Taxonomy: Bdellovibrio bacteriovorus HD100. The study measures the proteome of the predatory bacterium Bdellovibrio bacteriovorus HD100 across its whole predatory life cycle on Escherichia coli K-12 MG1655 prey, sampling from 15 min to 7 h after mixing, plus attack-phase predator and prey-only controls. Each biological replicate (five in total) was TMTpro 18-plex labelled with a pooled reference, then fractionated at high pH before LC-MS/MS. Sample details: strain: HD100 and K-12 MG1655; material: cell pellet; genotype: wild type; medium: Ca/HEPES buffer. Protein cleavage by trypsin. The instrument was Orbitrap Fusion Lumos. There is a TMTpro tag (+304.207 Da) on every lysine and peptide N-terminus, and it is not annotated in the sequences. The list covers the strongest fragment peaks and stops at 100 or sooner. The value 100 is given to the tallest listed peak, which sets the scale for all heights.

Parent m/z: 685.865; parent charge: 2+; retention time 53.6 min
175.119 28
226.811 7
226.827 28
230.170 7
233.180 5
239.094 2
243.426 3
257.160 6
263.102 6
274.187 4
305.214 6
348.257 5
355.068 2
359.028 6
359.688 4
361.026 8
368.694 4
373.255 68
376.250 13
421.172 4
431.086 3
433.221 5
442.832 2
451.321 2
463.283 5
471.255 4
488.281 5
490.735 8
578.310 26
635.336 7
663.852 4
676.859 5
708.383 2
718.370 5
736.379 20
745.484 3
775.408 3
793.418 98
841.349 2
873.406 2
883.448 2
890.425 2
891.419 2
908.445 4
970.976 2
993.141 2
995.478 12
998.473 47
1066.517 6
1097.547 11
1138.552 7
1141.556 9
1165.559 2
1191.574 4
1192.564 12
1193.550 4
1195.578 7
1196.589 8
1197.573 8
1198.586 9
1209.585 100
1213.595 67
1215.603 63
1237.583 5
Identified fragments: 175.12 [y1] | 257.16 [y2-NH3] | 263.10 [FD internal] | 274.19 [y2] | 305.21 [whole tag] | 348.26 [a1] | 373.26 [y3] | 376.25 [b1] | 421.17 [DGTF internal] | 463.28 [b2] | 471.26 [y4-NH3] | 488.28 [y4] | 578.31 [b3] | 635.34 [b4] | 676.86 [precursor-H2O 2+] | 708.38 [a5] | 718.37 [b5-H2O] | 736.38 [b5] | 775.41 [y7-H2O] | 793.42 [y7] | 883.45 [b6] | 891.42 [y8-NH3] | 908.45 [y8] | 995.48 [y9] | 998.47 [b7] | 1097.55 [b8]
Leading candidate: ASDGTFDVVR
Posterior probability: 99%
Calculated monoisotopic mass: 1369.7162 Da; Cleavages seen: 9 of 9; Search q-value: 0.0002; Protein: Uncharacterized protein (Bd0086, Q6MRJ3); Location: 78-87; Taxon: Bdellovibrio bacteriovorus; Order not shown by the fragments: none